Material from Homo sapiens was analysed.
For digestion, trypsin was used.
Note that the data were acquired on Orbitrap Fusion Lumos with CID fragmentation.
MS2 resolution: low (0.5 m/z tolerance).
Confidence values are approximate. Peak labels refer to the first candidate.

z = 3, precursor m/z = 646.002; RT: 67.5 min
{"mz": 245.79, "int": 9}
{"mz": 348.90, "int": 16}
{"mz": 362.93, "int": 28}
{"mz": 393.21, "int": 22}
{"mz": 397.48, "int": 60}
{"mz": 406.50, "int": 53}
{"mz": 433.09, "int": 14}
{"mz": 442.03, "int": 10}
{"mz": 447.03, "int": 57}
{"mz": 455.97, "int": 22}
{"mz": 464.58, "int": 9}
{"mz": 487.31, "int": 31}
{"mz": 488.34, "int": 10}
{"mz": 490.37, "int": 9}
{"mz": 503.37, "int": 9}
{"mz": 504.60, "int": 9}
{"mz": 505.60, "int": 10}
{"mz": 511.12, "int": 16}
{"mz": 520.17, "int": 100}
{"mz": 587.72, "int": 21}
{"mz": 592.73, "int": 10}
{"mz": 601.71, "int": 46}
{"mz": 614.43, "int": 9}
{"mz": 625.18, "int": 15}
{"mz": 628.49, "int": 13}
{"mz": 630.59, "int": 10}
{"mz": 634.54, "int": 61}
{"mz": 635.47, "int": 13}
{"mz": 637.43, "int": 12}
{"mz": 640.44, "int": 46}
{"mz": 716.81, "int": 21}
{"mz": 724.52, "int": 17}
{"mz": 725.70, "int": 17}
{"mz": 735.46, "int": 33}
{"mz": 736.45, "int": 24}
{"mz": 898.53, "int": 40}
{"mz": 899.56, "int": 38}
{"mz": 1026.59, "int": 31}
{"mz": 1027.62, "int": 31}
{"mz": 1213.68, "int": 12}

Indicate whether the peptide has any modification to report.
Yes. On the peptide: a TMT 6/10/11-plex tag on the N-terminus.

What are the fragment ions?
ion	m/z
b2^2+	245.79
b4^2+	362.93
b1	393.21
b5^2+	406.50
b6^2+	455.97
y4	487.31
y4 13C	488.34
b2	490.37
b7^2+	520.17
b8^2+	601.71
y5	634.54
y5 13C	635.47
prec-18^3+	640.44
b4	724.52
y6	735.46
y7	898.53
y8	1026.59

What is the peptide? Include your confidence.
[+229.1629]-YPPHSVQYTFPNTR
Confidence: 0.99

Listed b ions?
b1, b2, b4, b5, b6, b7 and b8.

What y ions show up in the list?
y4, y5, y6, y7 and y8.

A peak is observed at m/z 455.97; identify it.
That peak, m/z 455.97, is b6^2+: the first 6 residues (YPPHSV), charge 2+.